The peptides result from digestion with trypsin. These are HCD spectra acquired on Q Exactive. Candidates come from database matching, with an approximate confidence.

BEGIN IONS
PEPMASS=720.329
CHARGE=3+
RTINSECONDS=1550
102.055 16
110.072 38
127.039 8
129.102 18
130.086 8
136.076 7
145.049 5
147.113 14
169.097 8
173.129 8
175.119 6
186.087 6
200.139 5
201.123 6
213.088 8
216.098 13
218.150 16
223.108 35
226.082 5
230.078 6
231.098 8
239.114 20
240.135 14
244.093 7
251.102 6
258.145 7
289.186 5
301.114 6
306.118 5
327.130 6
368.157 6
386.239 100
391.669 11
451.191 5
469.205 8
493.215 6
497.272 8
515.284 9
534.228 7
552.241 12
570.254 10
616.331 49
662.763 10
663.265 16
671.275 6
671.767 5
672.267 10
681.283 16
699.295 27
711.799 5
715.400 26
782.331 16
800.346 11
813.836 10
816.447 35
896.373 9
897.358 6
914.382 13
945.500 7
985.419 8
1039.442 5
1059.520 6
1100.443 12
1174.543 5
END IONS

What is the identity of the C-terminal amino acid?
K (lysine).

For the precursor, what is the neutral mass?
With 1.00728 as the proton mass, (m/z − 1.00728) × 3 = 2157.965 Da.

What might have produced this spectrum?
1. HTETTETNADNETVTEPAAK 0.99

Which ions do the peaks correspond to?
y1 147.11, y2 218.15, y3 289.19, y4 386.24, y5 515.28, y5(2+) 258.15, y6 616.33, y7 715.40, y8 816.45, y9 945.50, y10 1059.52, y11 1174.54, b2 239.11, b3 368.16, b4 469.21, b5 570.25, b6 699.30, b7 800.35, b8 914.38, b9 985.42, b9(2+) 493.22, b10 1100.44, b12(2+) 672.27, y1-H2O 129.10, y1-NH3 130.09, y2-H2O 200.14, y2-NH3 201.12, y5-H2O 497.27, b4-H2O 451.19, b5-H2O 552.24, b6-H2O 681.28, b7-H2O 782.33, b7-H2O(2+) 391.67, b8-H2O 896.37, b8-NH3 897.36, b12-H2O(2+) 663.27, b15-H2O(2+) 813.84, int PA 169.10, int NA 186.09, int TE-H2O 213.09, int TN 216.10, int NE-H2O 226.08, int DN 230.08, int TE 231.10, int PAA 240.14, int NE 244.09, int NAD 301.11, immonium E 102.06, immonium H 110.07

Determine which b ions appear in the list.
b2, b3, b4, b5, b6, b7, b8, b9, b10 and b12.

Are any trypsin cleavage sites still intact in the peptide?
Count: 0.